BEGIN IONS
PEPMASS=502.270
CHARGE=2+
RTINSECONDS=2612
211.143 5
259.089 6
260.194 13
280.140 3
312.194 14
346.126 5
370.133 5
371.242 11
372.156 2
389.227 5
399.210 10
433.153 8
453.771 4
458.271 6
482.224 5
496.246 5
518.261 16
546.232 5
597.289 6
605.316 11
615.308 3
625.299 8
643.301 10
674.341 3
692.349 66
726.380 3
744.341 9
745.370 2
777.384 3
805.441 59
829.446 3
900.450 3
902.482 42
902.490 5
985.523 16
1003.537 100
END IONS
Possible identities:
1) TPLSSEEIK (prob. 0.99)
Modifications: none; Theoretical neutral mass: 1002.5233 Da; Cleavages seen: 6 of 8; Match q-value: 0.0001; Neutral mass: 1002.525 Da; Order not fixed by the main ion series: S5-E6, I8-K9
What each peak is:
| m/z | ion |
|---|---|
| 260.194 | y2 |
| 605.316 | y5 |
| 692.349 | y6 |
| 805.441 | y7 |
| 902.482 | y8 |
| 312.194 | b3 |
| 615.308 | b6 |
| 744.341 | b7 |
| 674.341 | y6-H2O |
| 597.289 | b6-H2O |
| 1003.537 | prec |
| 346.126 | internal SEE |

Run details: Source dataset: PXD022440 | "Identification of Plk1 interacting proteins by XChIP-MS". The specimen is from Xenopus laevis. The sample: material: chromatin immunoprecipitate from sperm nuclei replicated in egg extract; extract: formaldehyde cross-linked chromatin immunoprecipitation, in-gel tryptic digest. Cleaved with trypsin. Analysis was carried out on TripleTOF 4600.